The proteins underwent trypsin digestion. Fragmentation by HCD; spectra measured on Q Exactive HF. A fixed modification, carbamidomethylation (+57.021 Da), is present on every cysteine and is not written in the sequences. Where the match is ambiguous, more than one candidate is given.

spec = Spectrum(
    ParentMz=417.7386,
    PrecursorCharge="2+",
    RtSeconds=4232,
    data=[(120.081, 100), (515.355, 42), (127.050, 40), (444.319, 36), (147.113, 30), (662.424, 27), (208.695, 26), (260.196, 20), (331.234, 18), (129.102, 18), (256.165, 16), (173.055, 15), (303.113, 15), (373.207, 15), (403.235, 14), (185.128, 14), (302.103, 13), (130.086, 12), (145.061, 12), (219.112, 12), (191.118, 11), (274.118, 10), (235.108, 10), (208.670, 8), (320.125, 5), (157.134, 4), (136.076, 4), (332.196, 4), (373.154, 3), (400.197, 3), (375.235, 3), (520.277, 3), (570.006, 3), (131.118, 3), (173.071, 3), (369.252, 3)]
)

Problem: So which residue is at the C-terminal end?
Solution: That is lysine (K).

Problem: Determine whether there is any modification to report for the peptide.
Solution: Modifications to report: none.

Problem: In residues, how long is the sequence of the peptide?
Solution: 8 residues.

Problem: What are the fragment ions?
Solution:
147.113 y1 +K
260.196 y2 +I
331.234 y3 +A
444.319 y4 +L
515.355 y5 +A
662.424 y6 +F
173.055 b2 +GD
320.125 b3 +F
129.102 y1-H2O
130.086 y1-NH3
373.154 b4-H2O
145.061 a2
157.134 AL-CO internal
185.128 AL internal
191.118 FA-CO internal
219.112 FA internal
256.165 ALA internal
332.196 FAL internal
369.252 ALAI internal
403.235 FALA internal
120.081 immonium F

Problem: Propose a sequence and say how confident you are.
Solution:
- GDFALAIK, almost certain, 99%

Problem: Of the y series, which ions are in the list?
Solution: y1, y2, y3, y4, y5 and y6.

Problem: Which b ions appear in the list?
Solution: b2 and b3.

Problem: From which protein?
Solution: Fructokinase (BSQ49_00760, A0A3S6QMN7, Liquorilactobacillus hordei), residues 280 to 287.